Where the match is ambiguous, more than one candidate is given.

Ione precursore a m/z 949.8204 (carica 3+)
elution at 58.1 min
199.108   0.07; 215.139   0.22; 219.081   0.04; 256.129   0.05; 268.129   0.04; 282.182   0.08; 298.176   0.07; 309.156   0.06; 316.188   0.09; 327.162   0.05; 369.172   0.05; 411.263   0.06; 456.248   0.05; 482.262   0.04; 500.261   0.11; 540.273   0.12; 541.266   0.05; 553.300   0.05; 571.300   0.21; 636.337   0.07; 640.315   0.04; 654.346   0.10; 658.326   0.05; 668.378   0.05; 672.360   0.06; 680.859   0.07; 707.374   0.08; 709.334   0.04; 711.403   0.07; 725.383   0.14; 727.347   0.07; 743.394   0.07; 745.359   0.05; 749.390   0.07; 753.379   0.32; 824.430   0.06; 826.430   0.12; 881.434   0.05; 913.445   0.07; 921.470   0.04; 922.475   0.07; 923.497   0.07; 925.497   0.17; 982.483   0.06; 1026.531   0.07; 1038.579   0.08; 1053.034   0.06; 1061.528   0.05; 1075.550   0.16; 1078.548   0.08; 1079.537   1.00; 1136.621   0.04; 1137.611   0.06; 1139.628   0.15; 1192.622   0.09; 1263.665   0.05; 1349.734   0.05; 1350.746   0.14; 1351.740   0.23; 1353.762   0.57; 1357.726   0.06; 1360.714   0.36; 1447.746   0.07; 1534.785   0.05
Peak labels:
- y4, 456.248
- y7, 753.379
- y8, 881.434
- y9, 982.483
- y10, 1079.537
- y10++, 540.273
- y11, 1192.622
- y12, 1263.665
- y13, 1360.714
- y13++, 680.859
- y14, 1447.746
- y15, 1534.785
- y21++, 1053.034
- b7, 672.360
- b8, 743.394
- y10-H2O, 1061.528
- b6-H2O, 541.266
- b7-H2O, 654.346
- b8-H2O, 725.383
- int. PT, 199.108
- int. TI, 215.139
- int. M(ox)A, 219.081
- int. SPA, 256.129
- int. IAP, 282.182
ID: TAPTSTIAPGVVM(ox)ASSPALPTQPAEEAAR(+10)
P(correct): 0.85
Next best: something unlisted (confidence 0.15)
Modified residues: oxidation on M13 and a heavy SILAC label on R29
Elemental formula: C115[13C]6H201N29[15N]4O43S
Calculated monoisotopic mass: 2846.4359 Da
Error: +1.2 ppm
Share of listed intensity explained: 47%
Backbone bonds with an ion: 12 of 28
Residues the ladder does not order: T1-I7, P9-A14, P23-E25, E26-R29

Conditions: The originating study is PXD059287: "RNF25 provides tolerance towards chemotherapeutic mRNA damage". In terms of species, the sample is from Homo sapiens. SILAC HAP1 lysates (RIPA, 500 mM NaCl, sonication) pooled 1:1:1, acetone precipitated, trypsin digested; diGly antibody or TiO2 enrichment, SCX fractionation, StageTips; nanoLC C18 55 cm, DDA top15 HCD on Orbitrap. Proteins were digested with trypsin. Instrument: Q Exactive Plus; fragmentation: HCD.